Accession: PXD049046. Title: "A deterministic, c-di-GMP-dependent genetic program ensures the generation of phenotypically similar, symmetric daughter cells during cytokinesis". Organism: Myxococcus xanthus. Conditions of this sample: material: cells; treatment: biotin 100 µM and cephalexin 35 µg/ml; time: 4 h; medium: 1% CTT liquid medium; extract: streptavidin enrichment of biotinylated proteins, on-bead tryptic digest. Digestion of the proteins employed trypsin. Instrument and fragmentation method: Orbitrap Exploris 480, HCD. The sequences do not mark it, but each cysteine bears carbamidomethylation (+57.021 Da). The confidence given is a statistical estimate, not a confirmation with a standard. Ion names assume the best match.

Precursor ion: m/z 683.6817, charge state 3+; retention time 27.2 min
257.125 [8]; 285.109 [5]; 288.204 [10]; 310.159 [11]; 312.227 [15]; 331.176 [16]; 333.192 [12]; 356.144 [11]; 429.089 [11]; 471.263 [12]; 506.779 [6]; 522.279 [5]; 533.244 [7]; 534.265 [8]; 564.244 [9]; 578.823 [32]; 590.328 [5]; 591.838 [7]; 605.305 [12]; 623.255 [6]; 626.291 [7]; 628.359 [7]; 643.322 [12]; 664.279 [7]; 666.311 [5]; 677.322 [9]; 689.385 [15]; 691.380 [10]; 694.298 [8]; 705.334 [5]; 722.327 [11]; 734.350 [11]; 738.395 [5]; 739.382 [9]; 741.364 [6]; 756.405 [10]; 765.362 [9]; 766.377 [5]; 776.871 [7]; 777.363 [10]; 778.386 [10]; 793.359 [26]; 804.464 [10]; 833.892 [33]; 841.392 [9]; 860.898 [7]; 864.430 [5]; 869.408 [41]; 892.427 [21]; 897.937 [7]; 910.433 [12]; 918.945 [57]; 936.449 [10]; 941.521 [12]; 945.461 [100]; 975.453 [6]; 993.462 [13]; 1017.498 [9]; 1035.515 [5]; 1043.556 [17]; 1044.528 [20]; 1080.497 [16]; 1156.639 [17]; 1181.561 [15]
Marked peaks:
  533.244 y4
  664.279 y5
  777.363 y6
  945.461 y8
  1044.528 y9
  705.334 y12^2
  833.892 y15^2
  869.408 y16^2
  918.945 y17^2
  312.227 b3
  860.898 y16-17^2
  910.433 y17-17^2
Peptide: VIVAGAENNHVPALMGWDR
P(correct): 0.99
PTMs: none; Molecular formula: C90H141N27O26S; Calculated monoisotopic mass: 2048.0262 Da; Mass error: -1.4 ppm; Matched intensity: 37%; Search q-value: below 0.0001; Measured neutral mass: 2048.023 Da; Residues the ladder does not order: V1-I2, G5-E7, N8-H10, P12-A13, G16-R19